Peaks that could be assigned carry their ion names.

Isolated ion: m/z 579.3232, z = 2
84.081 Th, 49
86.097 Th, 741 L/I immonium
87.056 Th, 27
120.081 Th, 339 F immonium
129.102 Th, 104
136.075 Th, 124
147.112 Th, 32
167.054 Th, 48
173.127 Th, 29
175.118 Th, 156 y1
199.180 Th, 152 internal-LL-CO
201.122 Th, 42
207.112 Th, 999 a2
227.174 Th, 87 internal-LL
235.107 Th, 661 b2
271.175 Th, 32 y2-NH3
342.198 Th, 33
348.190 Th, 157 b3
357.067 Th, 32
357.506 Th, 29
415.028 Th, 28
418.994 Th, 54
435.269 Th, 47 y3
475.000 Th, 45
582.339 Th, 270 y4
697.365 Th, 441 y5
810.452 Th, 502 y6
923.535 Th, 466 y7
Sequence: SFLLDFFLR
Est. probability: 0.99
Calculated monoisotopic mass: 1156.6281 Da; Matched intensity: 88%; Source protein: GB1/RHD3-type G domain-containing protein (100123659, A0A7M7QWV9); Location: 173-181; Precursor neutral mass: 1156.632 Da; Stretches of unproven order: S1-F2, F7-L8

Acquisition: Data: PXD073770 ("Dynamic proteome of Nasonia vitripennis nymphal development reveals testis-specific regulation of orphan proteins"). Organism of origin: Nasonia vitripennis. The digesting enzyme was trypsin. Recorded on Q Exactive HF.